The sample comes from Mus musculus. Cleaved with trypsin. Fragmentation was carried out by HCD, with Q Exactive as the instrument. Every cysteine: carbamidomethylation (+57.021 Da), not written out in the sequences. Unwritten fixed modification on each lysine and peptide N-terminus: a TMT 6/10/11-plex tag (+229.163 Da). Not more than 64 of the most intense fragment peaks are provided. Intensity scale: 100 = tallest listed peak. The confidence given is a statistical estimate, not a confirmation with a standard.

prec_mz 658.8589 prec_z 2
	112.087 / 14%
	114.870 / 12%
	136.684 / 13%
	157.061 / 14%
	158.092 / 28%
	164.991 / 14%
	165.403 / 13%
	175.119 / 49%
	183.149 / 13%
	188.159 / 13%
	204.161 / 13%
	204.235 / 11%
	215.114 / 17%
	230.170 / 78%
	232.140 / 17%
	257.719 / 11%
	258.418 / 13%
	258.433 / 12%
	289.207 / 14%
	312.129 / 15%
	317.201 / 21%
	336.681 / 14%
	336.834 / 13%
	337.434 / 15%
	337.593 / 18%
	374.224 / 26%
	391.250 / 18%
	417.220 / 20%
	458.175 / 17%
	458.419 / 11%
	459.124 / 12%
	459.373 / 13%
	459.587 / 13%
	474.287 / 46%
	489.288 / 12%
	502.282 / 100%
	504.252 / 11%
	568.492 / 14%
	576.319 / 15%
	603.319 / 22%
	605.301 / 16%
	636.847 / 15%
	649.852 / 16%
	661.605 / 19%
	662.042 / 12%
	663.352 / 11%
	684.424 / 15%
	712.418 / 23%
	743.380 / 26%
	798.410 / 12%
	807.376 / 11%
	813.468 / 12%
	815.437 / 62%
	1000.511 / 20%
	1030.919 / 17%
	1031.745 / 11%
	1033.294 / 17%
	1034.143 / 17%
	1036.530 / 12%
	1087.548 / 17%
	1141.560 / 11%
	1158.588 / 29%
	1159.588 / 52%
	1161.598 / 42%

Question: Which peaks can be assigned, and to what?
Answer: y1 at 175.119; y2 at 232.140; y5 at 504.252; y6 at 605.301; y8 at 815.437; y10 at 1000.511; b1 at 317.201; b2 at 374.224; b3 at 502.282; b5 at 712.418; b6 at 813.468; y1-NH3 at 158.092; y2-NH3 at 215.114; y8-NH3 at 798.410; a1 at 289.207; a3 at 474.287; a5 at 684.424; p-H2O^2 at 649.852; immonium R-NH3 at 112.087; intact tag at 230.170

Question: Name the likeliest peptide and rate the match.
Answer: {"SGQPLTGTNGR": 0.99}

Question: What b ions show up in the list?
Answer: b1, b2, b3, b5 and b6.

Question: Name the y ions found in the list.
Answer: y1, y2, y5, y6, y8 and y10.